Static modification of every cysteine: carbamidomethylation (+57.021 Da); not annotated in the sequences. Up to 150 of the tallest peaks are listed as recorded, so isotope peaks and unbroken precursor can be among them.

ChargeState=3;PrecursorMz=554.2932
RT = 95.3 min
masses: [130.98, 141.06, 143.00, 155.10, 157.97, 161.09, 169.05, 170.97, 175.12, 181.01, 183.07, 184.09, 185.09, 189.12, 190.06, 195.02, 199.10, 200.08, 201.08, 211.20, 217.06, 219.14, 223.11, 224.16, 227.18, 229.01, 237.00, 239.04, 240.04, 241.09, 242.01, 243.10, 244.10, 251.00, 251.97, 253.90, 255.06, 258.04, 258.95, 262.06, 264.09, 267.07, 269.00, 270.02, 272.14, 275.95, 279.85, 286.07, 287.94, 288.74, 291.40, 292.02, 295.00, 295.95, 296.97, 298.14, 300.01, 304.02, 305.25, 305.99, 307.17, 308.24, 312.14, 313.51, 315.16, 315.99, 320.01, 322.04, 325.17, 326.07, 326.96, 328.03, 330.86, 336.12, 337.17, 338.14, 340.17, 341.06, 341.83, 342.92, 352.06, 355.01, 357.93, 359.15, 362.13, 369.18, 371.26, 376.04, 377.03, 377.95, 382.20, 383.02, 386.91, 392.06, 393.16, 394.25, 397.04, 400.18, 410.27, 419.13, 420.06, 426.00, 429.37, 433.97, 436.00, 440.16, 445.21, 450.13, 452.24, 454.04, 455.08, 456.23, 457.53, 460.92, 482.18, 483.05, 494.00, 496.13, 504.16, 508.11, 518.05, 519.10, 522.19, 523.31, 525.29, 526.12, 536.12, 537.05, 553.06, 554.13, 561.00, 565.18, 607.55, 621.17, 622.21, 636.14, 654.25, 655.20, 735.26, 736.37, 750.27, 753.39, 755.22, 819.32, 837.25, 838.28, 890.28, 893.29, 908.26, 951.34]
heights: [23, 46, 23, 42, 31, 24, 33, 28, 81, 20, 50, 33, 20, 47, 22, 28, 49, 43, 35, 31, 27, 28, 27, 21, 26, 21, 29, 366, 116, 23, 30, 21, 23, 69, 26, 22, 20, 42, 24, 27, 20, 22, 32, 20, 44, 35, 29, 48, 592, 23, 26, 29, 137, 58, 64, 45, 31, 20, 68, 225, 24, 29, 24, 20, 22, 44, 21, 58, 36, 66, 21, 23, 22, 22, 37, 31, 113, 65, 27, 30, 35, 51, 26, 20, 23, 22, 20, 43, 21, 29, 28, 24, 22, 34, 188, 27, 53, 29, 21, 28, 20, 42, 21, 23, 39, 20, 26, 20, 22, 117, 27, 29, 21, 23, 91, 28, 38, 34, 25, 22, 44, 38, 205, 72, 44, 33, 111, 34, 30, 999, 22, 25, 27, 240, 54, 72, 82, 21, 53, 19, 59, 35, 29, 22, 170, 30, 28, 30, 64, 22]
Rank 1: APLDGVTVASEVEAFR, probability 99%
Modified residues: none; Theoretical neutral mass: 1659.8468 Da; Precursor mass error: +6.6 ppm; Source protein: Putative major head protein (ORF122, F1D1E5); Precursor neutral mass: 1659.858 Da; Specificity: one end was not made by the enzyme; Order not fixed by the main ion series: A1-P2, L3-D4, V6-T7
Peak annotations: b2 at 169.05; y1 at 175.12; y2 at 322.04; y3 at 393.16; y3 13C at 394.25; b4 at 397.04; b5 at 454.04; b5 13C at 455.08; y4 at 522.19; y4 13C at 523.31; y5 at 621.17; y5 13C at 622.21; b7-H2O at 636.14; b7 at 654.25; b7 13C at 655.20; y6 at 750.27; b8 at 753.39; y7 at 837.25; y7 13C at 838.28; y8 at 908.26

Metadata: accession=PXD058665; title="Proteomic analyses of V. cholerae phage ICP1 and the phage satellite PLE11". Species in the dataset: Vibrio cholerae O1 biovar El Tor str. N16961 and Vibrio phage ICP1_2006_E. Sample details: strain: ICP1_2006_Dha_E deltaCRISPR deltacas2-3; material: purified ICP1 virions; genotype: PLE-negative host; treatment: infection with ICP1_2006_Dha_E deltaCRISPR deltacas2-3 at MOI 2.5. Enzyme: trypsin. For these measurements the instrument was Orbitrap Fusion Lumos and fragmentation was done by HCD. Fragment tolerance: 0.5 m/z.